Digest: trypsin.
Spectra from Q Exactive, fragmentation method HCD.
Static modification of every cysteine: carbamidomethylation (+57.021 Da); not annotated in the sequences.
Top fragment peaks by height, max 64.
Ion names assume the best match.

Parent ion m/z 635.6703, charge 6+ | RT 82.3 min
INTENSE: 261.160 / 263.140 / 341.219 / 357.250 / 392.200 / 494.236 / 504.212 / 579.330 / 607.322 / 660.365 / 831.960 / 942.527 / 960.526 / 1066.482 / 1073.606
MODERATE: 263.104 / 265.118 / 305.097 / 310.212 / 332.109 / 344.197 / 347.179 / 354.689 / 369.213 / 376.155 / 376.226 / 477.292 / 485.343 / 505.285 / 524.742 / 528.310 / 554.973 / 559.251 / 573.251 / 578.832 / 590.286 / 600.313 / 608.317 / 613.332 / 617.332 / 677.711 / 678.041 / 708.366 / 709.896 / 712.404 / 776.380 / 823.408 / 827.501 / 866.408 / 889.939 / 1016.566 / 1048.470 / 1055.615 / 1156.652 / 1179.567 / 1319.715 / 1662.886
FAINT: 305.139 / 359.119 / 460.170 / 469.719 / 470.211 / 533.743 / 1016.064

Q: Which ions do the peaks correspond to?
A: 357.250 y3 +PIK, 485.343 y4 +K, 827.501 y7 +DNL, 942.527 y8 +D, 1055.615 y9 +L, 528.310 y9++, 1156.652 y10 +T, 578.832 y10++, 1319.715 y11 +Y, 660.365 y11++, 709.896 y12++ +V, 1662.886 y14 +PF, 831.960 y14++, 554.973 y14+++, 1016.064 y18++, 677.711 y18+++, 494.236 b4, 607.322 b5 +L, 708.366 b6 +T, 354.689 b6++, 823.408 b7 +D, 469.719 b8++ +D, 1066.482 b9 +Q, 533.743 b9++, 1179.567 b10 +I, 590.286 b10++, 776.380 b13++ +MQL, 889.939 b15++ +NL, 1048.470 b9-H2O, 524.742 b9-H2O++, 579.330 a5, 263.140 internal-VY, 265.118 internal-YT, 332.109 internal-TDD, 341.219 internal-LNL, 344.197 internal-PFV, 359.119 internal-DDQ, 369.213 internal-LPTG, 460.170 internal-TDDQ, 613.332 internal-PTGIPF, 678.041 y18+++ M+1, 1016.566 y18++ M+1

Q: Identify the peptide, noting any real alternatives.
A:
1. HLDQLTDDQIMQLNLPTGIPFVYTLDDNLKPIK | 99%

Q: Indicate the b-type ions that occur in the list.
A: b4, b5, b6, b7, b8, b9, b10, b13 and b15.

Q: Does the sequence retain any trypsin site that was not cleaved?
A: There are none.

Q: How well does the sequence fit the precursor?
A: Theoretical m/z 635.6699; mass error +0.6 ppm.

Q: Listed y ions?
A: y3, y4, y7, y8, y9, y10, y11, y12, y14 and y18.